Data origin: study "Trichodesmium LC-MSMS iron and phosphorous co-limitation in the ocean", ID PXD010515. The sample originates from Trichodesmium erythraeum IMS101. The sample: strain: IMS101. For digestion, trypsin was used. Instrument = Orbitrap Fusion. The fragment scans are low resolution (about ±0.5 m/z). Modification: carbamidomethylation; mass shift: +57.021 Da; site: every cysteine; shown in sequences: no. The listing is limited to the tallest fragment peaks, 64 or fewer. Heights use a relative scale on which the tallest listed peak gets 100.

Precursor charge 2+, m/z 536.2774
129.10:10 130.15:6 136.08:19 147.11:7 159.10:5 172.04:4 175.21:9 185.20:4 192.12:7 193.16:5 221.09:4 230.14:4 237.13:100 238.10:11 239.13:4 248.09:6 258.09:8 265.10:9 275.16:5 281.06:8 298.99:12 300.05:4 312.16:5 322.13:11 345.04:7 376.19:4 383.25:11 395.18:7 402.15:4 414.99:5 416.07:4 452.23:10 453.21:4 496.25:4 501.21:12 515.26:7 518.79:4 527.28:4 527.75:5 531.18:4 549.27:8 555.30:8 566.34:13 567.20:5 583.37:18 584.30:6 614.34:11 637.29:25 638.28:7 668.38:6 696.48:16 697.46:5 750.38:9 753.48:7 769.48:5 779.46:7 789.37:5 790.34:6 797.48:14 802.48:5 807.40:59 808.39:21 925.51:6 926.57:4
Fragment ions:
129.10 → y1-H2O
136.08 → imm(Y)
147.11 → y1
230.14 → y2-H2O
237.13 → a2
265.10 → b2
322.13 → b3
395.18 → y3
452.23 → y4
453.21 → y4 M+1
527.28 → parent-H2O++
549.27 → y5-NH3
566.34 → y5
567.20 → y5 M+1
637.29 → y6
638.28 → y6 M+1
750.38 → y7
789.37 → y8-H2O
807.40 → y8
808.39 → y8 M+1
925.51 → b9
926.57 → b9 M+1
Peptide call: TYGLANGFTK
Certainty: 99%
Calculated monoisotopic mass: 1070.5397 Da
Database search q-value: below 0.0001
Protein match: DUF3747 domain-containing protein (Tery_2943, Q110G7)
Position in protein: 143-152
Species: Trichodesmium erythraeum
Measured neutral mass: 1070.540 Da